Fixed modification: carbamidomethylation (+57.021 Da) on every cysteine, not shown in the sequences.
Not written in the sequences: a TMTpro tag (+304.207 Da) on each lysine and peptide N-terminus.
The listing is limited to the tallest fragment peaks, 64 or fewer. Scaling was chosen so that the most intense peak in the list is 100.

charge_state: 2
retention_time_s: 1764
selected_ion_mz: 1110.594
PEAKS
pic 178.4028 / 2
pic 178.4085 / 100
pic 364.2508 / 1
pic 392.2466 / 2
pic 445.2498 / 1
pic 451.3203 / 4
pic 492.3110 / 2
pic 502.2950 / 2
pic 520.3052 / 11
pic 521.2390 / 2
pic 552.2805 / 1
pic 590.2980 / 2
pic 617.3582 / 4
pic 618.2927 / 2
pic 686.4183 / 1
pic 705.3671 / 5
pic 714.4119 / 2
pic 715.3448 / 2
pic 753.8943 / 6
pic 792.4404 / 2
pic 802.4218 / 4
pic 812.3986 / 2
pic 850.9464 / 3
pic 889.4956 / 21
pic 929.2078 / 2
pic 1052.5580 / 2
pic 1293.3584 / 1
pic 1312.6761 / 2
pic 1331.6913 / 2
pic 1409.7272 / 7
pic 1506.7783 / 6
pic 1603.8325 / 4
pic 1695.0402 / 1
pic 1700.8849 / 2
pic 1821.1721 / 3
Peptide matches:
1. SQPPPPPYYPPEDK, high
Molecular formula: C92[13C]14H156N18[15N]4O29 | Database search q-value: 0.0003 | Source protein: WW domain-binding protein 2 (WBP2, Q969T9) | Taxon: Homo sapiens | Precursor neutral mass: 2219.173 Da | Termini: one end was not made by the enzyme | Stretches of unproven order: P7-Y8, P11-D13
Fragment ions: 364.2508 -> a1, 392.2466 -> b1, 451.3203 -> y1, 492.3110 -> a2, 502.2950 -> b2-18, 520.3052 -> b2, 521.2390 -> int PPYY, 552.2805 -> int PPPPY, 617.3582 -> b3, 618.2927 -> int PPPYY, 686.4183 -> a4, 705.3671 -> y9^2, 714.4119 -> b4, 715.3448 -> int PPPPYY, 753.8943 -> y10^2, 792.4404 -> y4, 802.4218 -> y11^2, 850.9464 -> y12^2, 889.4956 -> y5, 1052.5580 -> y6, 1312.6761 -> y8, 1331.6913 -> b9, 1409.7272 -> y9, 1506.7783 -> y10, 1603.8325 -> y11, 1700.8849 -> y12

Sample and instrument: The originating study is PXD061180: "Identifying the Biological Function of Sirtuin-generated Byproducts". The sample was obtained from Homo sapiens. Sample details: strain: HCT116; material: cell lysate; extract: soluble fraction after 48-58 °C heat gradient; multiplexed treatments: water control, O-acetyl-ADP-ribose, ADP-ribose, nicotinamide, NAD, AMP (1 mM each). Proteolysis was carried out with trypsin. Note that the data were acquired on Orbitrap Fusion Lumos with HCD fragmentation.